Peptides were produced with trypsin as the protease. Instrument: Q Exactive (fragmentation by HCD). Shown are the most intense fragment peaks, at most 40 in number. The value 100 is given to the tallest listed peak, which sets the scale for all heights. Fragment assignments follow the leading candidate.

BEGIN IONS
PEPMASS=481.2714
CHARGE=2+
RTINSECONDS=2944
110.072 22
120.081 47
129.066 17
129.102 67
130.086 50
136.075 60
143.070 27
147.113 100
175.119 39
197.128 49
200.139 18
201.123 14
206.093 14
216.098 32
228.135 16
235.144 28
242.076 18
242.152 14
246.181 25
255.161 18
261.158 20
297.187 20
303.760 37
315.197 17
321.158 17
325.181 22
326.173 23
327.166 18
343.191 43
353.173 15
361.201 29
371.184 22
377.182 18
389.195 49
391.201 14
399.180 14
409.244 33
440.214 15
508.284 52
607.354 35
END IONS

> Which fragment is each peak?
147.113 y1 | 129.102 y1-H2O | 136.075 Imm-Y | 130.086 y1-NH3 | 197.128 a2 | 409.244 y3 | 246.181 y2 | 326.173 b3 | 440.214 b4

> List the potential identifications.
[Gln->pyro-Glu]-QLTNIYVK (0.99)

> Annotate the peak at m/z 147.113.
m/z 147.113 represents y1, namely the last residue (K), charge 1+.

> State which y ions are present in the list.
y1, y2 and y3.

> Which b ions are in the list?
b3 and b4.

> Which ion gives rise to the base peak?
The ion y1 gives the peak at m/z 147.113; it corresponds to the last residue (K), charge 1+.